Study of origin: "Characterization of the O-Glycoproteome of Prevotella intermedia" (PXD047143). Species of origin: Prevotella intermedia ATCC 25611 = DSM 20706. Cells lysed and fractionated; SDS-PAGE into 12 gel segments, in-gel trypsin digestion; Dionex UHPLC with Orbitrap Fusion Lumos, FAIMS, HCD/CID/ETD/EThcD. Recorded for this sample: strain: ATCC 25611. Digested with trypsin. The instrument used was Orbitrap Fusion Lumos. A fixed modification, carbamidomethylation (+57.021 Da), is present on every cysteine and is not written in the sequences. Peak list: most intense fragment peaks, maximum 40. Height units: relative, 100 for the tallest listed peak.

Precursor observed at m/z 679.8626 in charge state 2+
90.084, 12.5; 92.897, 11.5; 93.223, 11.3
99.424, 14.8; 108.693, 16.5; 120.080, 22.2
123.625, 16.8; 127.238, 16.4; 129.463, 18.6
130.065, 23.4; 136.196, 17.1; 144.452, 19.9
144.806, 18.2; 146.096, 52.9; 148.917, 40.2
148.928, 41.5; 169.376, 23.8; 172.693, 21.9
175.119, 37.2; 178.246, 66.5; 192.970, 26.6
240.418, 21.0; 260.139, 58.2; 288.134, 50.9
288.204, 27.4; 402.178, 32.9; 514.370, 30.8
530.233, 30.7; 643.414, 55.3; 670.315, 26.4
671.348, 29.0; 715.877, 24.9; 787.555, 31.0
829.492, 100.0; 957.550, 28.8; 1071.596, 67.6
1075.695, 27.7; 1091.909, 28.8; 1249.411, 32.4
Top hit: (+26)-FNNQWEIIIR
Probability: 85%
Intensity explained: 51%
Bonds covered: 7 of 9
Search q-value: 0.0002
Residues whose order the peaks leave open: F1-N2
Fragment ions: 829.492 -> y6 | 1071.596 -> y8 | 260.139 -> a2 | 643.414 -> y5 | 146.096 -> a1 | 288.134 -> b2 | 175.119 -> y1 | 402.178 -> b3 | 514.370 -> y4 | 530.233 -> b4 | 671.348 -> precursor-17^2 | 957.550 -> y7 | 288.204 -> y2 | 120.080 -> Imm-F